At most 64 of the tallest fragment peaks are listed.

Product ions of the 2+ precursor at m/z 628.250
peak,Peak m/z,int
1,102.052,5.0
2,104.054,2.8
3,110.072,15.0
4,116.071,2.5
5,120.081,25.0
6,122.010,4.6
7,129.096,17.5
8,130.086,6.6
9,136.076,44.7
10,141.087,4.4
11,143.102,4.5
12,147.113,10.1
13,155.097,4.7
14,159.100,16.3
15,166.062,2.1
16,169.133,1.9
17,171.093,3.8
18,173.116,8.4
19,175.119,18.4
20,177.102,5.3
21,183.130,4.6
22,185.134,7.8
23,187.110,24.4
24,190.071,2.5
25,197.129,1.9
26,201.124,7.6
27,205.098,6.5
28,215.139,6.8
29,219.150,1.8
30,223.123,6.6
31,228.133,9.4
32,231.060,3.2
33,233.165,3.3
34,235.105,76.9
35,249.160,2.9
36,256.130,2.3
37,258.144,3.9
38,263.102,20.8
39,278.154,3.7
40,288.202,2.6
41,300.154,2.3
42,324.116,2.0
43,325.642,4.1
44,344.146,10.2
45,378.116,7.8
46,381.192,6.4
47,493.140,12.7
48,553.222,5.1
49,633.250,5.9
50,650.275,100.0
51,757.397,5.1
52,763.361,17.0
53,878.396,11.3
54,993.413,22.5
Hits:
1) C[+45.9877]LDDLPGTAC[+45.9877]R - 99%
Elemental formula: C48H82N14O17S4
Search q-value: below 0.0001
Protein's organism: Gallus gallus
Precursor neutral mass: 1254.485 Da
Order not shown by the fragments: C1-L2, G7-A9
Ions assigned: 122.010: a1; 175.119: y1; 256.130: internal-PGT; 324.116: y2; 325.642: y6^2+; 344.146: internal-LDD; 378.116: b3; 493.140: b4; 553.222: y5; 633.250: y6-17; 650.275: y6; 763.361: y7; 993.413: y9

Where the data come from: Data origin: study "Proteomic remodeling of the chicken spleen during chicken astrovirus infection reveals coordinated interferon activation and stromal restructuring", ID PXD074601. Sample origin: Gallus gallus. Recorded for this sample: strain: specific-pathogen-free White Leghorn; material: spleen; time: 4 days post-infection. The protease here was trypsin. Spectra from Q Exactive.